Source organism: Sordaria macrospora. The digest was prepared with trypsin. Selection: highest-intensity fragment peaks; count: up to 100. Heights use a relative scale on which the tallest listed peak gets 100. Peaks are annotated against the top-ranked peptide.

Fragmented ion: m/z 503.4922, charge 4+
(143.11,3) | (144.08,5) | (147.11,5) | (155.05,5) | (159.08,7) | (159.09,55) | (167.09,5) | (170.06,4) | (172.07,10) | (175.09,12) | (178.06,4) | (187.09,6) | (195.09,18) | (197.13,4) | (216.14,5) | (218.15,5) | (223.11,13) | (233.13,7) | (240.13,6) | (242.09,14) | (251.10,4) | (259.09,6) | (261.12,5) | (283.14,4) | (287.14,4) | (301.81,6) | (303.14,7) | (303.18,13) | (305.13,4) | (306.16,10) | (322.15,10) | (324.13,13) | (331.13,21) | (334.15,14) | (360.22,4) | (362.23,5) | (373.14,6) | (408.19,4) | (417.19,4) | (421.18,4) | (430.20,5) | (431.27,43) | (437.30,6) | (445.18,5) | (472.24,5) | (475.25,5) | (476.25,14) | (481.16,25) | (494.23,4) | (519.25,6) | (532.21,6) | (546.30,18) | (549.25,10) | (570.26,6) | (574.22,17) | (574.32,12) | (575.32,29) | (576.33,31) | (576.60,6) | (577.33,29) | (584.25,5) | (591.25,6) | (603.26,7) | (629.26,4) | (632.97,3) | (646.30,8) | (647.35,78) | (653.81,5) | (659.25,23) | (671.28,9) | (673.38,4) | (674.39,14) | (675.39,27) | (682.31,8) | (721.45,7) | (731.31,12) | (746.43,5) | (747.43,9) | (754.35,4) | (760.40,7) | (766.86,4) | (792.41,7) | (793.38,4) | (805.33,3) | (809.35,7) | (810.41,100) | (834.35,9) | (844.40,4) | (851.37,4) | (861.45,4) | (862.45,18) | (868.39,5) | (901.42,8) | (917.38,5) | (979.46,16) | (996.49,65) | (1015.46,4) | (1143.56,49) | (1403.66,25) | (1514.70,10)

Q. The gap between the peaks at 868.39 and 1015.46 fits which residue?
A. The spacing of 147.07 matches phenylalanine (F), whose residue mass is 147.07.

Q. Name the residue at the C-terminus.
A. Lysine (K).

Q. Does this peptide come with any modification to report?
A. Negative.

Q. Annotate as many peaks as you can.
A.
y(1): 147.11
y(3): 431.27
y(3)++: 216.14
y(4): 546.30
y(5): 647.35
y(6): 810.41
y(7): 996.49
y(8): 1143.56
y(9)++: 653.81
y(10): 1403.66
y(11)++: 766.86
y(15)+++: 632.97
b(2): 172.07
b(8): 868.39
b(9): 1015.46
y(6)-H2O: 792.41
y(6)-NH3: 793.38
y(7)-NH3: 979.46
y(11)-H2O: 1514.70
b(2)-NH3: 155.05
b(6)-NH3: 591.25
b(8)-NH3: 851.37
a(2): 144.08
GH-CO internal: 167.09
GH internal: 195.09
PY-CO internal: 233.13
PY internal: 261.12
FW-CO internal: 306.16
GHE internal: 324.13
FW internal: 334.15
PYF internal: 408.19
GHEP internal: 421.18
immonium W: 159.09

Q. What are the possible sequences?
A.
1) NGIGHEPYFWYTDQRK	0.99